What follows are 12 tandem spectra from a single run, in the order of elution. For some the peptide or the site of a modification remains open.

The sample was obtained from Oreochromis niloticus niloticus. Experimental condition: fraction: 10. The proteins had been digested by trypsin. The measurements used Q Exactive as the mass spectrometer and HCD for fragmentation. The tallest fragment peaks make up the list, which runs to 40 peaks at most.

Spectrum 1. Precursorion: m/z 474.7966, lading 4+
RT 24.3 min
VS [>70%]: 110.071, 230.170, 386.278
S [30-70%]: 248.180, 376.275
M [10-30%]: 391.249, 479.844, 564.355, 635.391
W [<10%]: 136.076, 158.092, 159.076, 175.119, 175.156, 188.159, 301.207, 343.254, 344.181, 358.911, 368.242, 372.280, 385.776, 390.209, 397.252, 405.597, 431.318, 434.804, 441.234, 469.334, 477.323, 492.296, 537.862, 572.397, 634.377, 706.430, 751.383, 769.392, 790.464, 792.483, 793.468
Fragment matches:
- y1, 376.275
- y2, 477.323
- y3, 564.355
- y4, 635.391
- y5, 706.430
- y6, 793.468
- b1, 301.207
- b3++, 386.278
- b4++, 434.804
- b6+++, 368.242
- b7+++, 397.252
- internal-SA, 159.076
- immonium H, 110.071
- intact tag, 230.170
Proposed peptide: [+229.1629]-ALK[+229.1629]PPHSAASTK[+229.1629] via the M+1 peak
P(correct): 99%

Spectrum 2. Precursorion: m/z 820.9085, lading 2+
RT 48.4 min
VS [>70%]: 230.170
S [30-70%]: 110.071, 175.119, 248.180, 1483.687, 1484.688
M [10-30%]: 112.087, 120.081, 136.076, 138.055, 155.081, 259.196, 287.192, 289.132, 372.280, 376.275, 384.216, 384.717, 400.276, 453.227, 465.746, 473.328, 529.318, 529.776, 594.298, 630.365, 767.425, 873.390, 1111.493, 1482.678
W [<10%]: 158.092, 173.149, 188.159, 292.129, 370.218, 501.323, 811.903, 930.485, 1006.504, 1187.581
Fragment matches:
- y1, 175.119
- y3, 453.227
- y6, 873.390
- y8, 1111.493
- b1, 287.192
- b2, 400.276
- b3, 529.318
- b4, 630.365
- b5, 767.425
- b5++, 384.216
- b6, 930.485
- b6++, 465.746
- b7++, 529.776
- b8, 1187.581
- b8++, 594.298
- y1-NH3, 158.092
- y2-NH3, 289.132
- a1, 259.196
- a2, 372.280
- a3, 501.323
- internal-YQ, 292.129
- immonium H, 110.071
- immonium R-NH3, 112.087
- immonium F, 120.081
- immonium Y, 136.076
- intact tag, 230.170
- b5++ isotope, 384.717
Proposed peptide: [+229.1629]-GLETHYQEFMR via the M+1 peak
P(correct): 99%

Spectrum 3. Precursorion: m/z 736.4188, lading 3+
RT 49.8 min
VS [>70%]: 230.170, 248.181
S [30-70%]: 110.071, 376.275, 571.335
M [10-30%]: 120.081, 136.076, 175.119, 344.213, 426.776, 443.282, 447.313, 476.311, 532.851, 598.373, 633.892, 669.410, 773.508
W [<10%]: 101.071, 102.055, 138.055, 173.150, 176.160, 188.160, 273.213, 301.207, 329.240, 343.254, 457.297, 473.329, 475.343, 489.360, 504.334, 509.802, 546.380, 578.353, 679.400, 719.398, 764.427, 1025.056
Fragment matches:
- y1, 376.275
- y2, 447.313
- y3, 578.353
- y4, 679.400
- b1, 329.240
- b6++, 571.335
- b10++, 764.427
- immonium E, 102.055
- intact tag, 230.170
Proposed peptide: [+229.1629]-VK[+229.1629]NPEDLSADTMAK[+229.1629] via the M+1 peak
P(correct): 90%

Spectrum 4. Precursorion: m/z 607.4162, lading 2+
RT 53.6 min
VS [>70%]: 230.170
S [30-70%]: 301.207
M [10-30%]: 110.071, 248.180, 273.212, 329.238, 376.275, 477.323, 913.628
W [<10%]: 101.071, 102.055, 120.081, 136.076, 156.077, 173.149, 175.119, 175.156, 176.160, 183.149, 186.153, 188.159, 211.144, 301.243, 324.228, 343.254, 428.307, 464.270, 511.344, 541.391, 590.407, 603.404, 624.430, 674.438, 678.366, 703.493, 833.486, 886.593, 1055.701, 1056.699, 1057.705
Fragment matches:
- y1, 376.275
- y2, 477.323
- y3, 590.407
- y4, 703.493
- y6, 913.628
- b1, 301.207
- b3, 511.344
- b4, 624.430
- a1, 273.212
- internal-PIL, 324.228
- intact tag, 230.170
Proposed peptide: [+229.1629]-APILITK[+229.1629]
P(correct): 98%

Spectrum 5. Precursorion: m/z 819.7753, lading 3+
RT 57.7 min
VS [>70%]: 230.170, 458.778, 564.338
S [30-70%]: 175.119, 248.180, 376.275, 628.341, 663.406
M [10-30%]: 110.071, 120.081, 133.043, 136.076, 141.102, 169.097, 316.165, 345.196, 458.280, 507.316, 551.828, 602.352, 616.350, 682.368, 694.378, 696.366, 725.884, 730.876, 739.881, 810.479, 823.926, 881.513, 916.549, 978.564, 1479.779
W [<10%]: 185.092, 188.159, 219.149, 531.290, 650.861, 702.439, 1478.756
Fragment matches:
- y1, 376.275
- y2, 507.316
- y3, 564.338
- y4, 663.406
- y5, 810.479
- y6, 881.513
- y7, 978.564
- b1, 345.196
- b4, 916.549
- b4++, 458.778
- b6++, 551.828
- b7++, 616.350
- b8++, 696.366
- b9, 1478.756
- b9++, 739.881
- b11++, 823.926
- b9-H2O++, 730.876
- internal-PA-CO, 141.102
- internal-PA, 169.097
- internal-SP, 185.092
- internal-PAF, 316.165
- immonium F, 120.081
- immonium C(cam), 133.043
- intact tag, 230.170
Proposed peptide: [+229.1629]-DK[+229.1629]VDVSEC[+57.0215]SPAFVGMK[+229.1629] via the M+1 peak
P(correct): 99%

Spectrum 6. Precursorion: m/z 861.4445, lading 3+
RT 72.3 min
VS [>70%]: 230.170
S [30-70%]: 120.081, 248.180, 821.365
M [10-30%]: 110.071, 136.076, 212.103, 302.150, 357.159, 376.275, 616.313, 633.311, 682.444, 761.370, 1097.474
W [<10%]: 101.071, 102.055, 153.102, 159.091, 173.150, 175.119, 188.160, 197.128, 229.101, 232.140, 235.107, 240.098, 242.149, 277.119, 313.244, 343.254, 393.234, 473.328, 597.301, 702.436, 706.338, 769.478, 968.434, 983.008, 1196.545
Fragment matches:
- y5, 616.313
- b5, 706.338
- b6, 821.365
- b7, 968.434
- b8, 1097.474
- b9, 1196.545
- b14++, 983.008
- y2-H2O, 242.149
- internal-PMQ, 357.159
- internal-PNLK[+229.1629], 682.444
- immonium Q, 101.071
- immonium E, 102.055
- immonium F, 120.081
- intact tag, 230.170
Proposed peptide: [+229.1629]-GC[+57.0215]TGTDFEVSPNLK[+229.1629]PMQQI via the M+2 peak
P(correct): 90%

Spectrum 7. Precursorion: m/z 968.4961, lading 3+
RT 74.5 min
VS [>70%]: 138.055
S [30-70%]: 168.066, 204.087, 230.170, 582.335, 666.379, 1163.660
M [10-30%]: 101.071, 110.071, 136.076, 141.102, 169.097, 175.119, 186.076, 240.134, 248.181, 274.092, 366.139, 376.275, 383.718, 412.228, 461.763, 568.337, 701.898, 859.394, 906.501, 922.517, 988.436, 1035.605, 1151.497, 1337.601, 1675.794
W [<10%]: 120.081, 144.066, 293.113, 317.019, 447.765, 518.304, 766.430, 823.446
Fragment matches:
- y1, 175.119
- y6, 859.394
- y7, 988.436
- y8, 1151.497
- y10, 1337.601
- y14, 1675.794
- b5-CH4SO, 766.430
- b6-CH4SO, 823.446
- b7-CH4SO, 922.517
- b8-CH4SO, 1035.605
- b9-CH4SO, 1163.660
- immonium Q, 101.071
- immonium Y, 136.076
- intact tag, 230.170
Proposed peptide: [+229.1629]-QEM[+15.9949]PVGVLQPAAVSVYEYYEQTR via the M+1 peak
P(correct): 70%
Alternatives: [+229.1629]-QEMP[+15.9949]VGVLQPAAVSVYEYYEQTR via the M+1 peak, probability 10%
The site of the modification is ambiguous.

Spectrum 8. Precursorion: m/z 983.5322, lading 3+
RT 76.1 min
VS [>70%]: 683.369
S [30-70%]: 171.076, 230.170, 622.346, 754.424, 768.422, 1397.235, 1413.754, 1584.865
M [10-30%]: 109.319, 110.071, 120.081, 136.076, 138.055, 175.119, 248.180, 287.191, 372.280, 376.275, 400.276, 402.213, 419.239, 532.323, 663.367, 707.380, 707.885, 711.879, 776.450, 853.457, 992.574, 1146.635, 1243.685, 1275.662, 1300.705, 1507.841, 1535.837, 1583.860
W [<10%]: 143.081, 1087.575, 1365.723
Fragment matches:
- y1, 175.119
- y3, 419.239
- y4, 532.323
- y5, 663.367
- y6, 776.450
- y10, 1146.635
- y11, 1243.685
- y11++, 622.346
- y12, 1300.705
- y13, 1413.754
- y13++, 707.380
- y15, 1583.860
- b1, 287.191
- b2, 400.276
- b12, 1365.723
- b12++, 683.369
- b13++, 711.879
- b14, 1535.837
- b14++, 768.422
- b16++, 853.457
- y3-NH3, 402.213
- b8-NH3, 992.574
- a2, 372.280
- a14, 1507.841
- internal-P[+15.9949]G-CO, 143.081
- internal-P[+15.9949]G, 171.076
- immonium F, 120.081
- intact tag, 230.170
- y13++ isotope, 707.885
- y15 isotope, 1584.865
Proposed peptide: [+229.1629]-GLP[+15.9949]GRP[+15.9949]GLP[+15.9949]GADGLP[+15.9949]GPP[+15.9949]GTVLMLPFR
P(correct): 70%

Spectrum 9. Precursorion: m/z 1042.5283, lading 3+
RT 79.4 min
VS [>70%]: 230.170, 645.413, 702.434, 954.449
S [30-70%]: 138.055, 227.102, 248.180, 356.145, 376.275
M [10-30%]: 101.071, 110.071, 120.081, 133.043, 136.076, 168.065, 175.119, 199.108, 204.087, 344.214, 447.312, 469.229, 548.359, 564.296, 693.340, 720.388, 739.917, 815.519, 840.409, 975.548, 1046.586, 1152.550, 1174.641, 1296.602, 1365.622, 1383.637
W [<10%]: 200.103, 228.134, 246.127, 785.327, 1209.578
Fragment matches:
- y1, 376.275
- y2, 447.312
- y3, 548.359
- y4, 645.413
- y5, 702.434
- y6, 815.519
- y7, 975.548
- y8, 1046.586
- y9, 1174.641
- b1, 344.214
- b3, 564.296
- b4, 693.340
- b5, 840.409
- b6, 954.449
- b8, 1152.550
- b9, 1209.578
- b10, 1296.602
- b11, 1383.637
- b11-H2O, 1365.622
- internal-PT, 199.108
- internal-QA, 200.103
- internal-PE, 227.102
- internal-VQ, 228.134
- internal-PEE, 356.145
- internal-PEEL, 469.229
- immonium Q, 101.071
- immonium F, 120.081
- immonium C(cam), 133.043
- immonium Y, 136.076
- intact tag, 230.170
Proposed peptide: [+229.1629]-NGYEFNPTGSSPEELVQAC[+57.0215]LGPTAK[+229.1629] via the M+1 peak
P(correct): 99%

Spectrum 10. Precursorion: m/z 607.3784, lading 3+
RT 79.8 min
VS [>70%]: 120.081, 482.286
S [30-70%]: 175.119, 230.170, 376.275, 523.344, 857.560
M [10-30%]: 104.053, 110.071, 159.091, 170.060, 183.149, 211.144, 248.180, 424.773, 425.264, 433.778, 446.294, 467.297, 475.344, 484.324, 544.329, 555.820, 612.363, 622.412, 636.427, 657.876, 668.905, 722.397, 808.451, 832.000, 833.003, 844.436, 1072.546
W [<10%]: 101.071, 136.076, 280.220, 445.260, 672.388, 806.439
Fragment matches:
- y1, 175.119
- y4, 484.324
- y7, 857.560
- b3++, 424.773
- b4++, 482.286
- b5++, 555.820
- b6++, 612.363
- b7++, 668.905
- y4-NH3, 467.297
- internal-LP-CO, 183.149
- internal-LP, 211.144
- immonium F, 120.081
- intact tag, 230.170
Proposed peptide: [+229.1629]-K[+229.1629]FNN[+0.9840]FLLPLVR
P(correct): 90%
Alternatives: [+229.1629]-K[+229.1629]FN[+0.9840]NFLLPLVR, probability 10%
The site of the modification is ambiguous.

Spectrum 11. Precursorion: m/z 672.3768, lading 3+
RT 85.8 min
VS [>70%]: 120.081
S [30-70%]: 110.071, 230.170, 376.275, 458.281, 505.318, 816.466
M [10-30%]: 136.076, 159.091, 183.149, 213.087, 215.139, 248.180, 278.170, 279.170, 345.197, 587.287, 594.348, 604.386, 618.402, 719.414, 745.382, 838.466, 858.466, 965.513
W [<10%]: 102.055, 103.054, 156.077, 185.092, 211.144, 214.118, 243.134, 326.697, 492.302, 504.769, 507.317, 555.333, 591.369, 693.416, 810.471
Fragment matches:
- y1, 376.275
- y2, 505.318
- y3, 604.386
- y4, 719.414
- y5, 816.466
- b1, 345.197
- b2, 458.281
- b3, 555.333
- b5, 838.466
- a5, 810.471
- internal-LP-CO, 183.149
- internal-PD-CO, 185.092
- internal-LP, 211.144
- internal-PD, 213.087
- internal-VN, 214.118
- immonium E, 102.055
- immonium F, 120.081
- immonium W, 159.091
- intact tag, 230.170
Proposed peptide: [+229.1629]-DLPPWVNFPDVEK[+229.1629] via the M+1 peak
P(correct): 98%

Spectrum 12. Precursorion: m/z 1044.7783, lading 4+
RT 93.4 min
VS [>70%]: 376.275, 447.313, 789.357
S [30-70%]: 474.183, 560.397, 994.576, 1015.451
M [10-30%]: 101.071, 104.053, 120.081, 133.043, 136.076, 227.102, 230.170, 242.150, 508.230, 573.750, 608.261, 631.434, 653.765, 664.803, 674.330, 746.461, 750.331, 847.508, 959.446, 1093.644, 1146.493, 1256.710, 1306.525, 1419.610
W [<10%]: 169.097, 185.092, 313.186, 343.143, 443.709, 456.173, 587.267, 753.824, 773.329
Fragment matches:
- y1, 376.275
- y2, 447.313
- y3, 560.397
- y4, 631.434
- y5, 746.461
- y6, 847.508
- y7, 994.576
- y8, 1093.644
- y9, 1256.710
- b6, 674.330
- b7, 789.357
- b9, 1015.451
- b10, 1146.493
- b11, 1306.525
- b12, 1419.610
- internal-AP, 169.097
- internal-PS, 185.092
- internal-PE, 227.102
- internal-LQ, 242.150
- internal-QLA, 313.186
- internal-PSSSD, 474.183
- internal-PSSSDI, 587.267
- immonium Q, 101.071
- immonium M, 104.053
- immonium F, 120.081
- immonium C(cam), 133.043
- immonium Y, 136.076
- intact tag, 230.170
Proposed peptide: [+229.1629]-ASGGGDDPEMC[+57.0215]LSGLQLALTGAPSSSDIYVFTDALAK[+229.1629] via the M+3 peak
P(correct): 90%